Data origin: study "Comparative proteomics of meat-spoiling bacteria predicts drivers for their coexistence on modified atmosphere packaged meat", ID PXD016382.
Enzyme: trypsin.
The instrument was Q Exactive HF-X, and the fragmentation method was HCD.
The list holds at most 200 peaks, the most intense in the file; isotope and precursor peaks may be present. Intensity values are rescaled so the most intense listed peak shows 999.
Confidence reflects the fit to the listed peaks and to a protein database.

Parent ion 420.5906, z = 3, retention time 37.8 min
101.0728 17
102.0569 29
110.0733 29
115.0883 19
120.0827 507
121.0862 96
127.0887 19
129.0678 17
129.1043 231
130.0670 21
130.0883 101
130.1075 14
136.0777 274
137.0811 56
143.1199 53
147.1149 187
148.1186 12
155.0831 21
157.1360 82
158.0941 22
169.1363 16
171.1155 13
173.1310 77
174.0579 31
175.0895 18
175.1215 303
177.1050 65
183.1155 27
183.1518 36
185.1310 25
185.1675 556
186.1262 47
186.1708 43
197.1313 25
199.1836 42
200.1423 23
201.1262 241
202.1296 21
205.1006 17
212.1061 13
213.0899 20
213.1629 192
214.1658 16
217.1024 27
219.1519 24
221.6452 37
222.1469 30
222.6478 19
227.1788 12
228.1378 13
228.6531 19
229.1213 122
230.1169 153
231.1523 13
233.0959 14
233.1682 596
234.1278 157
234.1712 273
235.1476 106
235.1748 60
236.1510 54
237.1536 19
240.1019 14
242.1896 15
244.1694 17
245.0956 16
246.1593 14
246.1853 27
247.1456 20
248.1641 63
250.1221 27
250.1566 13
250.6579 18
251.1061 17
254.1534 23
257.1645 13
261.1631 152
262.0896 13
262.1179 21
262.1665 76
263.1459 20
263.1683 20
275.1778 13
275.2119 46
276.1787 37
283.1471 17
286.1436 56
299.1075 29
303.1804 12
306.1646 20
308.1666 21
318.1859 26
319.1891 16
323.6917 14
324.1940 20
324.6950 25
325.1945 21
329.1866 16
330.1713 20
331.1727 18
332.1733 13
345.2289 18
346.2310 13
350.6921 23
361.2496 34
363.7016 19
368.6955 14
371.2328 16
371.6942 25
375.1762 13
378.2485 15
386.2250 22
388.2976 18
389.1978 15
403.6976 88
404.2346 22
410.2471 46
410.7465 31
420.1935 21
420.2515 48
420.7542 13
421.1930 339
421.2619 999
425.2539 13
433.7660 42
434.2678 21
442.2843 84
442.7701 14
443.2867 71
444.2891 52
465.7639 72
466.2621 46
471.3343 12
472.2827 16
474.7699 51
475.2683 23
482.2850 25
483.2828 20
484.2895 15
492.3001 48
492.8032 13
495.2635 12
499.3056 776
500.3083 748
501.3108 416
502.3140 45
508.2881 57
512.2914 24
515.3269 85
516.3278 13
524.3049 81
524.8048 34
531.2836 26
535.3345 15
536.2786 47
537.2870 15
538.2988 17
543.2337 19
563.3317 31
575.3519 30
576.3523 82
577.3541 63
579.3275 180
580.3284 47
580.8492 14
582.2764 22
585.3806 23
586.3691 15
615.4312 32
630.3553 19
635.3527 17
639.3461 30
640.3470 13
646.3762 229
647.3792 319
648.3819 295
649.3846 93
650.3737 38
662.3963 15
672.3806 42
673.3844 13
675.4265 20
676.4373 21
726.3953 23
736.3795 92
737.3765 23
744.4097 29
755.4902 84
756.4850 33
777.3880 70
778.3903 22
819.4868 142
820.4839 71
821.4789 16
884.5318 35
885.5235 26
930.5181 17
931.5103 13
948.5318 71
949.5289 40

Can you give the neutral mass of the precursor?
The m/z less the proton mass (1.00728), all multiplied by 3, is 1258.750 Da.

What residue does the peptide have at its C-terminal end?
K, lysine.

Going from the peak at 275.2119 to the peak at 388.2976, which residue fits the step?
The distance between the peaks is 113.0857, which fits the residue mass of leucine or isoleucine (L/I), 113.0841.

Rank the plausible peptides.
VIVEGINM[Oxidation]IKK (prob. 99%)

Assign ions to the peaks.
102.0569 = Imm-E; 129.1043 = y1-H2O; 130.0883 = y1-NH3; 130.1075 = y1-H2O isotope; 147.1149 = y1; 148.1186 = y1 isotope; 185.1675 = a2; 186.1708 = a2 isotope; 213.1629 = b2; 214.1658 = b2 isotope; 275.2119 = y2; 378.2485 = y7-CH4SO++; 388.2976 = y3; 410.2471 = y7++; 410.7465 = y7++ isotope; 442.7701 = y8-CH4SO++; 465.7639 = y8-H2O++; 466.2621 = y8-H2O++ isotope; 471.3343 = y4-CH4SO; 474.7699 = y8++; 475.2683 = y8++ isotope; 524.3049 = y9++; 524.8048 = y9++ isotope; 535.3345 = y4; 580.8492 = y10++; 585.3806 = y5-CH4SO; 755.4902 = y7-CH4SO; 819.4868 = y7; 820.4839 = y7 isotope; 884.5318 = y8-CH4SO; 930.5181 = y8-H2O; 948.5318 = y8; 949.5289 = y8 isotope

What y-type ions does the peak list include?
y1, y2, y3, y4, y7, y8, y9 and y10.

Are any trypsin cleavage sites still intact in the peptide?
1 found, after K10.